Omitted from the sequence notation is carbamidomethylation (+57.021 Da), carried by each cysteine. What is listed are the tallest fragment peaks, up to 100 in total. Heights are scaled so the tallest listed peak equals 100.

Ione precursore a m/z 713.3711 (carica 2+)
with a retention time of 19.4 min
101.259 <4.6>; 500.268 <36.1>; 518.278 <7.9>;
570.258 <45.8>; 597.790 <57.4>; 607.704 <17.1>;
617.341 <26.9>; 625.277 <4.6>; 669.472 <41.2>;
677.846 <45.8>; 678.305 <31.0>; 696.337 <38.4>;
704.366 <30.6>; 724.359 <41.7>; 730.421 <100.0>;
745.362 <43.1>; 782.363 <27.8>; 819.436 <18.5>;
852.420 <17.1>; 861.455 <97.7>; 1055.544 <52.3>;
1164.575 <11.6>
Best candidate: AIGEGHMLVQGASR
Confidence: 99%
Also possible: none
Chemical formula: C59H100N20O19S
Theoretical neutral mass: 1424.7194 Da
Precursor mass error: +5.8 ppm
Matched intensity: 51%
Bonds covered: 7 of 13
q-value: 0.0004
From protein: MalT-like TPR region domain-containing protein (CHLRE_06g267300v5, A0A2K3DN49)
Position in protein: 501-514
Species: Chlamydomonas reinhardtii
Order taken from the database: I2-E4, G5-H6, Q10-A12, S13-R14
Fragment matches: 518.278 [y5]; 617.341 [y6]; 677.846 [y13++]; 678.305 [b7-H2O]; 704.366 [p-H2O++]; 730.421 [y7]; 861.455 [y8]; 1055.544 [y10]; 1164.575 [b12]

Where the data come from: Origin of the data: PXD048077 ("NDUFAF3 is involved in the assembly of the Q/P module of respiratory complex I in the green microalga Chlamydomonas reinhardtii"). Derived from Chlamydomonas reinhardtii. Sample conditions: material: purified mitochondria; extract: immunoprecipitation eluate. Proteins were digested with trypsin. Recorded on Q Exactive.